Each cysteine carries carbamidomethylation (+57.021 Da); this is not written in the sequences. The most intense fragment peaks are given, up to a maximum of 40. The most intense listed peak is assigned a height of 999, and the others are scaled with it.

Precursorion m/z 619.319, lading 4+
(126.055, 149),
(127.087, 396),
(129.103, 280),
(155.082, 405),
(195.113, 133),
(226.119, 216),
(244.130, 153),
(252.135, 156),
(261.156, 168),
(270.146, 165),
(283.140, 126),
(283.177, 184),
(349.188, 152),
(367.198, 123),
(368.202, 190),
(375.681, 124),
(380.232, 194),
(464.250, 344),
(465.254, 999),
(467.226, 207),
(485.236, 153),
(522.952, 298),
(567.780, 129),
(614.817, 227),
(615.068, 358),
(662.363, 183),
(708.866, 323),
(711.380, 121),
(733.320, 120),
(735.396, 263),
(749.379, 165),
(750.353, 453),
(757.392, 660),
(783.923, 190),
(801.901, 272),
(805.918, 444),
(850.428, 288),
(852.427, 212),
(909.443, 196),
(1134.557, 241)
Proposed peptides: {"QGGNKPQGPPPPGKPQGPPPQGDNK": "fairly confident"}
Modifications: none | Chemical formula: C107H168N34O34 | Calculated mass: 2473.2462 Da | Share of listed intensity explained: 47% | Source protein: Basic salivary proline-rich protein 2 (PRB2, P02812) | Taxon: Homo sapiens
Annotation:
(126.055, 149) ?,
(127.087, 396) ?,
(129.103, 280) y1-H2O,
(155.082, 405) ?,
(195.113, 133) ?,
(226.119, 216) ?,
(244.130, 153) y2-NH3,
(252.135, 156) int(GPP),
(261.156, 168) y2,
(270.146, 165) ?,
(283.140, 126) b6-NH3²⁺,
(283.177, 184) int(PGK),
(349.188, 152) int(GPPP),
(367.198, 123) ?,
(368.202, 190) ?,
(375.681, 124) b8-NH3²⁺,
(380.232, 194) int(PPGK),
(464.250, 344) ?,
(465.254, 999) ?,
(467.226, 207) ?,
(485.236, 153) ?,
(522.952, 298) ?,
(567.780, 129) y11²⁺,
(614.817, 227) p-H2O⁴⁺,
(615.068, 358) p-NH3⁴⁺,
(662.363, 183) ?,
(708.866, 323) y14²⁺,
(711.380, 121) ?,
(733.320, 120) ?,
(735.396, 263) ?,
(749.379, 165) ?,
(750.353, 453) b8-NH3,
(757.392, 660) y15²⁺,
(783.923, 190) ?,
(801.901, 272) ?,
(805.918, 444) y16²⁺,
(850.428, 288) ?,
(852.427, 212) y8,
(909.443, 196) y9,
(1134.557, 241) y11

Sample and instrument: Sample from Homo sapiens. Method used for fragmentation: HCD.